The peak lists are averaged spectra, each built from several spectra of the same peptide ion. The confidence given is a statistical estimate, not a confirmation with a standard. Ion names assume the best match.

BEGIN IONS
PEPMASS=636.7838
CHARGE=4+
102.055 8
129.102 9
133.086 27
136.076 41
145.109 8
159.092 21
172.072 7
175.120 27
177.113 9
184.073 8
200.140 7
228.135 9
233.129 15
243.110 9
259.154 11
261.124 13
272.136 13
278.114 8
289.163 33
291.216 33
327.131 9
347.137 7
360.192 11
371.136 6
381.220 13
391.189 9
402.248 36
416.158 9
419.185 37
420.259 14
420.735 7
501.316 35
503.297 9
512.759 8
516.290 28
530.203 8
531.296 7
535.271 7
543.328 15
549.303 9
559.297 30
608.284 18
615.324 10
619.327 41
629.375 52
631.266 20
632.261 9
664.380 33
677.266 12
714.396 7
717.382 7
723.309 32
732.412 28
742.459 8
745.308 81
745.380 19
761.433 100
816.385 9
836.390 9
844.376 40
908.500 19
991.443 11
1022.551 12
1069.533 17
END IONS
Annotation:
y1 175.120
y2 289.163
y3 402.248
y4 501.316
y5 664.380
y6 761.433
y6 2+ 381.220
y7 908.500
y8 1022.551
b1 259.154
b2 419.185
b4 631.266
b5 745.308
b6 844.376
b7 991.443
y2-NH3 272.136
a2 391.189
a6 816.385
internal-IN-CO 200.140
internal-IN 228.135
internal-PY-CO 233.129
internal-PY 261.124
internal-NY 278.114
internal-PDN 327.131
internal-PYV 360.192
Imm-Y 136.076
whole tag 145.109
b4 M+1 632.261
Peptide call: [iTRAQ4plex]-NC[Carbamidomethyl]PDNVFSS[Phospho]NYNFPYVINR
Posterior probability: 0.50
Not ruled out: [iTRAQ4plex]-NC[Carbamidomethyl]PDNVFS[Phospho]SNYNFPYVINR (0.40); [iTRAQ4plex]-NC[Carbamidomethyl]PDNVFSSNY[Phospho]NFPYVINR (0.05)
Taxon: Plasmodium falciparum

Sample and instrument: The sample under study is from Plasmodium falciparum. Note that fragmentation was by HCD.